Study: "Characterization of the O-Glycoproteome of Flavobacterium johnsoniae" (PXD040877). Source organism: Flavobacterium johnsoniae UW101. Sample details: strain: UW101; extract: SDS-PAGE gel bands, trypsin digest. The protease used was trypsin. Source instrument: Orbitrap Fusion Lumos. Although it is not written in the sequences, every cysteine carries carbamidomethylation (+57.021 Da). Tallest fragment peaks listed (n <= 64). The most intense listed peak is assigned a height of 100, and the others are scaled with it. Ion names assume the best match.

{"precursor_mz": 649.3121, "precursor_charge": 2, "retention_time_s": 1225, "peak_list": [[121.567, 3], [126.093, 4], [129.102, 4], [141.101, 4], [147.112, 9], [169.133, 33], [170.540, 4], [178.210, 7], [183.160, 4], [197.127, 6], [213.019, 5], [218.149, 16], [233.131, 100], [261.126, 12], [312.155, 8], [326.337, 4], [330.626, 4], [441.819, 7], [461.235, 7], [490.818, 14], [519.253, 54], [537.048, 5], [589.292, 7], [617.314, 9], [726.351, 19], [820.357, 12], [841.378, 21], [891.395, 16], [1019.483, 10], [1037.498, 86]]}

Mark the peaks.
a2	233.131
y9	1037.498
y9^2+	519.253
y7	841.378
y6	726.351
y2	218.149
b2	261.126
b7-NH3	820.357
y9-H2O	1019.483
parent-CH4SO^2+	617.314
y1	147.112
internal PVD	312.155
y4	461.235
y5	589.292
b2-CH4SO	197.127
y1-H2O	129.102

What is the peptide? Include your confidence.
M[+15.9949]LPVDHQNEAK (0.99)

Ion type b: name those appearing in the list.
b2.

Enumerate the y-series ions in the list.
y1, y2, y4, y5, y6, y7 and y9.

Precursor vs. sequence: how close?
The m/z should be 649.3139 in theory, so the error is -2.8 ppm.